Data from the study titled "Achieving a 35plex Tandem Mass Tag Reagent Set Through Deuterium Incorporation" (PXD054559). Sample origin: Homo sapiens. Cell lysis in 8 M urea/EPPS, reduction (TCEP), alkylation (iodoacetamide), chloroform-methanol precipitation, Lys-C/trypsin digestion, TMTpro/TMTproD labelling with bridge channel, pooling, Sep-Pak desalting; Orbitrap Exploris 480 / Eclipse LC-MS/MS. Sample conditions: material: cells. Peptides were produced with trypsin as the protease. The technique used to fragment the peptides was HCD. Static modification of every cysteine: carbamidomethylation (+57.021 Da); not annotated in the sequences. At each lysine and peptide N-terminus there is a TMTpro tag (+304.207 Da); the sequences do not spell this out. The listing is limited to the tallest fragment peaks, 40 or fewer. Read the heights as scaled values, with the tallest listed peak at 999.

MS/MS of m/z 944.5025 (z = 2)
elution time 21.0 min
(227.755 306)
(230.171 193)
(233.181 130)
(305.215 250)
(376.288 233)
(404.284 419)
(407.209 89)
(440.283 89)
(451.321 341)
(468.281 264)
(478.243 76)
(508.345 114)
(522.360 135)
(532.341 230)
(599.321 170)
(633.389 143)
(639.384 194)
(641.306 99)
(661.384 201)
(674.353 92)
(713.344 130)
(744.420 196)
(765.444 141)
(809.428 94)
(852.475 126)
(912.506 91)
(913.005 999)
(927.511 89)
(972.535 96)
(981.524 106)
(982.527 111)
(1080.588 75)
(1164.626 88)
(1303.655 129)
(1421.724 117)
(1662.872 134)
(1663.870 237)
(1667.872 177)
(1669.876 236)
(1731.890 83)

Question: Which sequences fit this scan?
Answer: VQEM[+15.9949]VESNEAK
Estimated confidence: 0.99

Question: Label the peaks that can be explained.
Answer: 305.215 -> intact tag | 376.288 -> a_1 | 404.284 -> b_1 | 451.321 -> y_1 | 522.360 -> y_2 | 532.341 -> b_2 | 633.389 -> a_3 | 661.384 -> b_3 | 744.420 -> b_4-CH4SO | 765.444 -> y_4 | 852.475 -> y_5 | 912.506 -> precursor-CH4SO²⁺ | 972.535 -> b_6-CH4SO | 981.524 -> y_6 | 982.527 -> y_6 13C | 1080.588 -> y_7

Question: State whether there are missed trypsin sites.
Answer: There are none.

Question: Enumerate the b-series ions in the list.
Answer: b1, b2 and b3.

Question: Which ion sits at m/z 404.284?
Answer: mz=404.284; ion=b_1; description=the first residue (V), charge 1+